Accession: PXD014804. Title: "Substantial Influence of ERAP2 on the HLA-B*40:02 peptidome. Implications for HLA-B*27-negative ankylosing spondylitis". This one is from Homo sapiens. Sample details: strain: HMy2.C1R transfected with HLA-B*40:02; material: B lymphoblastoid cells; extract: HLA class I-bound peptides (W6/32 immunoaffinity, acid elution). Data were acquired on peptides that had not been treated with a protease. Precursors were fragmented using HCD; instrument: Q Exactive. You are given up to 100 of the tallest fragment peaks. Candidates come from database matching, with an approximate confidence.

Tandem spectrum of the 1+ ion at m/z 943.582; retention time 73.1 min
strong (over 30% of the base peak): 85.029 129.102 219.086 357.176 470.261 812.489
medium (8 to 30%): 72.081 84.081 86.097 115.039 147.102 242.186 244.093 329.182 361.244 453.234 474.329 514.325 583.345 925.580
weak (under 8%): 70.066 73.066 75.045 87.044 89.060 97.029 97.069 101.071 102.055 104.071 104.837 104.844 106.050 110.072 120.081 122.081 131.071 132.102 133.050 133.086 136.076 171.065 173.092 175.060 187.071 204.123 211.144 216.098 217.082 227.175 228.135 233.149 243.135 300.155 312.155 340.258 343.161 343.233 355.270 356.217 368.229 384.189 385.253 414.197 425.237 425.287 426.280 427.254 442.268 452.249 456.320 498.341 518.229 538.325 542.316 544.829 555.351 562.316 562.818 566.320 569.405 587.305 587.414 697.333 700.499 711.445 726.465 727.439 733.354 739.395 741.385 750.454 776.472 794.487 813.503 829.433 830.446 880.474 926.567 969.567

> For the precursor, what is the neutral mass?
From (m/z − 1.00728) × 1 we get 942.575 Da.

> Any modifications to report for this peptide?
Modifications to report: none.

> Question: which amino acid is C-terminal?
It is leucine or isoleucine (L/I).

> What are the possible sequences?
NELILKTL (firm, 98%)

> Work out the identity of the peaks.
ion	m/z
imm(K-NH3)	84.081
imm(L/I)	86.097
imm(E)	102.055
y1	132.102
a2	216.098
internal-LI	227.175
y2	233.149
internal-LK	242.186
internal-EL	243.135
b2	244.093
a3	329.182
internal-LIL	340.258
y3-H2O	343.233
internal-ILK	355.270
internal-ELI	356.217
b3	357.176
y3	361.244
a4	442.268
b4-H2O	452.249
b4-NH3	453.234
y4-H2O	456.320
b4	470.261
y4	474.329
a5	555.351
b5-NH3	566.320
y5-H2O	569.405
b5	583.345
y5	587.414
y6	700.499
b6	711.445
b7	812.489
precursor-H2O	925.580

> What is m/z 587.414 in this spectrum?
The peak at m/z 587.414 is the ion y5, which here means the last 5 residues (ILKTL), charge 1+.

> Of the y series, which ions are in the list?
y1, y2, y3, y4, y5 and y6.

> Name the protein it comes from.
Uridine-cytidine kinase 2 (UCK2, Q9BZX2), residues 91 to 98.

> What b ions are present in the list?
b2, b3, b4, b5, b6 and b7.